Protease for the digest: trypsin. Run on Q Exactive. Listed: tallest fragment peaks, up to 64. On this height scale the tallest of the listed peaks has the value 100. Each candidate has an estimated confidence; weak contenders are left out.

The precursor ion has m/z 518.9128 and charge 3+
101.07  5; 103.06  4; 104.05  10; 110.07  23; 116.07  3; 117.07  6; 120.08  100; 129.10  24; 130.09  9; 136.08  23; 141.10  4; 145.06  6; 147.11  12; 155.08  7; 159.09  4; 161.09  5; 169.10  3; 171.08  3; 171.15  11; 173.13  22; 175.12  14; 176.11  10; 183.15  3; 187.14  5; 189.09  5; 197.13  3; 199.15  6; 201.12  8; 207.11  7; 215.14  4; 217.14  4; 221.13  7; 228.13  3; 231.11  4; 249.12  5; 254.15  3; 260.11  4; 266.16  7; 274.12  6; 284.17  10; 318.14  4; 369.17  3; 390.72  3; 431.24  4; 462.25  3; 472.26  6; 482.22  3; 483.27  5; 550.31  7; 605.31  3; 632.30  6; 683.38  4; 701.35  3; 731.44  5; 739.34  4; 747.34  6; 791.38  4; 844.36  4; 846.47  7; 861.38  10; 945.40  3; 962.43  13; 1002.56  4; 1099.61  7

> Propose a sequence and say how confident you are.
{"GSFTSLTNDNSFHK": "confident"}

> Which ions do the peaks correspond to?
120.08 -> immonium F | 129.10 -> y1-18 | 110.07 -> immonium H | 173.13 -> internal SL-28 | 962.43 -> y8 | 147.11 -> y1 | 284.17 -> y2 | 861.38 -> y7 | 130.09 -> y1-17 | 201.12 -> internal SL | 266.16 -> y2-18 | 221.13 -> internal FT-28 | 632.30 -> y11^2 | 145.06 -> b2 | 117.07 -> a2 | 747.34 -> y6 | 274.12 -> b3-18 | 187.14 -> internal LT-28 | 249.12 -> internal FT | 161.09 -> internal TS-28 | 189.09 -> internal TS | 215.14 -> internal LT | 844.36 -> y7-17 | 231.11 -> internal FT-18 | 431.24 -> y3 | 945.40 -> y8-17 | 171.08 -> internal TS-18 | 197.13 -> internal LT-18

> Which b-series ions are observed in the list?
b2.

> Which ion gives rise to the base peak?
m/z 120.08 is immonium F: the immonium ion of phenylalanine.

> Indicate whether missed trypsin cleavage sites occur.
None present.